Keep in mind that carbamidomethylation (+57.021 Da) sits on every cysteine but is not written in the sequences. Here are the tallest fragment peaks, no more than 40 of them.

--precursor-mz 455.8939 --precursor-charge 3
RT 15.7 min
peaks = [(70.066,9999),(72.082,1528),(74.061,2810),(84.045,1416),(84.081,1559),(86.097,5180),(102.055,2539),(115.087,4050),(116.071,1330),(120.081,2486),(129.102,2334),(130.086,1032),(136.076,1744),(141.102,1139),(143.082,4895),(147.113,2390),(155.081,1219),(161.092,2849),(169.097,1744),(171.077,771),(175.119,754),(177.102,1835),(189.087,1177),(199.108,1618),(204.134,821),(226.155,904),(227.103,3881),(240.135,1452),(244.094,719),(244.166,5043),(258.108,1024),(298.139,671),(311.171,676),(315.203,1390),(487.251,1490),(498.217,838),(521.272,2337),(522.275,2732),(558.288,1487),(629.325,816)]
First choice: AAEPEPAAAAGDAPK
Assignment confidence: confident, 99%
PTMs: none | Theoretical neutral mass: 1364.6572 Da | Bonds covered: 8 of 14 | Species: Felis catus | Neutral mass: 1364.660 Da | Order taken from the database: E3-E5, P6-A8, G11-D12
Annotated peaks: y(1) = 147.113, y(1)++ = 74.061, y(2) = 244.166, y(3) = 315.203, y(5) = 487.251, y(6) = 558.288, y(7) = 629.325, b(2) = 143.082, b(5) = 498.217, y(1)-H2O = 129.102, y(1)-NH3 = 130.086, y(2)-H2O = 226.155, a(2) = 115.087, PA-CO internal = 141.102, PA internal = 169.097, EP-CO internal = 199.108, EP internal = 227.103, PAA internal = 240.135, AGD internal = 244.094, AEP internal = 298.139, PAAA internal = 311.171, Imm-P = 70.066, Imm-E-H2O = 84.045, Imm-K-NH3 = 84.081, Imm-E = 102.055

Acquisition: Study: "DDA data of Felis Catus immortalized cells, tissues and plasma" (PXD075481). Derived from Felis catus. The peptides result from digestion with trypsin. Instrument and fragmentation method: Q Exactive HF, HCD.